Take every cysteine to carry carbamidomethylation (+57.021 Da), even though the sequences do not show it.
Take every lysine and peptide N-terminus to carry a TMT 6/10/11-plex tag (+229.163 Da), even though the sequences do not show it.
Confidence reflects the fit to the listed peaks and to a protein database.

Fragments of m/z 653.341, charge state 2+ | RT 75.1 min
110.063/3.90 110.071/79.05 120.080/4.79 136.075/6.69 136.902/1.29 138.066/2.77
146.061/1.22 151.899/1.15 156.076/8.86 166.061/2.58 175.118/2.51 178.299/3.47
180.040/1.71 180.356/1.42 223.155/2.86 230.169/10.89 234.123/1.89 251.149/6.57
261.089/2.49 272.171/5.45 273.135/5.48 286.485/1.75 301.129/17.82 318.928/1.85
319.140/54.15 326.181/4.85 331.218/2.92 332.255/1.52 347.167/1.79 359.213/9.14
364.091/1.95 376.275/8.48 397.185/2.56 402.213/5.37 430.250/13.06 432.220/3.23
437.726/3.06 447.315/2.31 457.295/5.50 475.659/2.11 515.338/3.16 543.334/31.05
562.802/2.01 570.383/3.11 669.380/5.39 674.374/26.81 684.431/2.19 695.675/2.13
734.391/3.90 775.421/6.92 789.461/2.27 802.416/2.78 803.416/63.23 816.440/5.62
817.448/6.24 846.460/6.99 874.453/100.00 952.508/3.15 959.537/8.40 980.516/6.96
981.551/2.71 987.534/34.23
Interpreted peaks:
- 319.140: y2 +HY
- 432.220: y3 +L
- 359.213: b1 +E
- 430.250: b2 +A
- 543.334: b3 +L
- 674.374: b4 +M
- 803.416: b5 +E
- 874.453: b6 +A
- 987.534: b7 +L
- 562.802: b8²⁺ +H
- 301.129: y2-H2O
- 331.218: a1
- 515.338: a3
- 775.421: a5
- 846.460: a6
- 959.537: a7
- 223.155: internal-LH-CO
- 251.149: internal-LH
- 261.089: internal-ME
- 110.071: immonium H
- 136.075: immonium Y
- 230.169: whole tag
Best hit: EALMEALHY
Probability: 0.99
Alternatives: none found
Mods: only the fixed ones
Formula: C56[13C]4H93N12[15N]O17S
Calculated mass: 1304.6638 Da
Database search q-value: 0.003
From protein: Exportin-1 (Xpo1, Q6P5F9)
Location: 345-353
Observed mass: 1304.667 Da
Order not shown by the fragments: none

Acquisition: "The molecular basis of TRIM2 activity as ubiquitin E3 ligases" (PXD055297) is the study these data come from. Organisms in this study: Homo sapiens and Mus musculus. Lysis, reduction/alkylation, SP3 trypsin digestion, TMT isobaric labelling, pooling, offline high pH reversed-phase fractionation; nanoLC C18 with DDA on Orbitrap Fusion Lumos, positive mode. The sample: method: TMT isobaric labelling, high pH reversed-phase fractionation, nanoLC-MS/MS DDA; fraction: fraction 11. Digest: trypsin. Fragmented by HCD.